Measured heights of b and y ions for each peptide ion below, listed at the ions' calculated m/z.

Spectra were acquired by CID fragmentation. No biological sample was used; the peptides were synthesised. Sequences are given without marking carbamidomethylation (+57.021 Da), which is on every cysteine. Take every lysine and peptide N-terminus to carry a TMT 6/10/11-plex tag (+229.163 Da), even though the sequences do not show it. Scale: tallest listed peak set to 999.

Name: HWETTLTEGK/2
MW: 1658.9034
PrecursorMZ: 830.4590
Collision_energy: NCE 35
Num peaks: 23
367.229 480 b1
376.276 220 y1
433.297 599 y2
442.727 10 b5²⁺
489.787 10 y7²⁺
553.308 290 b2
554.308 50 y8²⁺
562.340 270 y3
614.314 10 b8²⁺
647.348 10 y9²⁺
663.387 689 y4
682.351 589 b3
776.472 350 y5
783.399 220 b4
877.519 320 y6
884.446 160 b5
978.567 789 y7
997.530 280 b6
1098.578 110 b7
1107.609 629 y8
1227.621 340 b8
1284.642 110 b9
1293.689 999 y9

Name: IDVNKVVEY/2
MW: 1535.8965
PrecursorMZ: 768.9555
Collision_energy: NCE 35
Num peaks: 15
343.254 60 b1
458.281 250 b2
514.829 220 b5²⁺
557.350 40 b3
564.363 320 b6²⁺
613.897 659 b7²⁺
671.393 40 b4
678.419 999 b8²⁺
866.518 30 y5
980.561 60 y6
1028.651 10 b5
1079.630 190 y7
1127.719 20 b6
1194.657 110 y8
1226.787 10 b7

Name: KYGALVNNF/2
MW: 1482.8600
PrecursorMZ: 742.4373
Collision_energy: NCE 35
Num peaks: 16
280.129 10 y2
394.172 10 y3
439.779 120 b4²⁺
496.321 270 b5²⁺
545.855 210 b6²⁺
587.428 60 b1
602.876 260 b7²⁺
659.898 999 b8²⁺
734.383 90 y7
750.491 20 b2
807.513 20 b3
878.550 60 b4
897.446 10 y8
991.634 110 b5
1090.703 150 b6
1204.745 30 b7

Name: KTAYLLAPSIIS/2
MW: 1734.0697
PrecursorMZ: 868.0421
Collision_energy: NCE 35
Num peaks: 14
516.303 155 y5
587.428 78 b1
610.394 788 b7²⁺
658.921 44 b8²⁺
688.476 33 b2
700.424 44 y7
702.437 289 b9²⁺
759.513 544 b3
813.508 11 y8
815.521 999 b11²⁺
922.576 44 b4
1035.660 100 b5
1148.656 244 y11
1219.781 677 b7

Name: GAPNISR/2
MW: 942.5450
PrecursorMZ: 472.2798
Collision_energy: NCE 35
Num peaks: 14
175.119 390 y1
245.143 200 y4²⁺
262.151 100 y2
287.192 140 b1
329.188 30 y6²⁺
358.229 549 b2
375.235 90 y3
455.282 440 b3
489.278 40 y4
569.324 999 b4
586.331 450 y5
657.368 120 y6
682.409 759 b5
769.441 689 b6

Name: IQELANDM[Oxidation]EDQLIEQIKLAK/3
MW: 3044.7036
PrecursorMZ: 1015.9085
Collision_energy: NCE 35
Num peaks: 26
376.276 222 y1
447.313 111 y2
471.313 111 b2
560.397 222 y3
579.902 222 y6²⁺
600.355 333 b3
644.424 222 y7²⁺
700.966 111 y8²⁺
713.440 333 b4
784.477 333 b5
821.537 999 y10²⁺
879.050 222 y11²⁺
898.520 222 b6
917.655 444 y4
1030.739 111 y5
1131.624 222 y15²⁺
1158.797 222 y6
1167.143 111 y16²⁺
1223.685 111 y17²⁺
1243.664 333 b17²⁺
1287.840 333 y7
1300.206 333 b18²⁺
1335.725 333 b19²⁺
1352.236 222 y19²⁺
1400.924 222 y8
1404.651 333 b10

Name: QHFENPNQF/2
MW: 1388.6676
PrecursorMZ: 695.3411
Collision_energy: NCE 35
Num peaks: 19
294.145 40 y2
358.229 30 b1
386.203 10 b4²⁺
408.188 20 y3
443.224 80 b5²⁺
491.751 80 b6²⁺
495.288 90 b2
505.241 460 y4
548.772 300 b7²⁺
612.802 999 b8²⁺
619.283 110 y5
642.356 110 b3
748.326 20 y6
771.399 280 b4
885.442 769 b5
895.394 30 y7
982.494 20 b6
1032.453 20 y8
1096.537 110 b7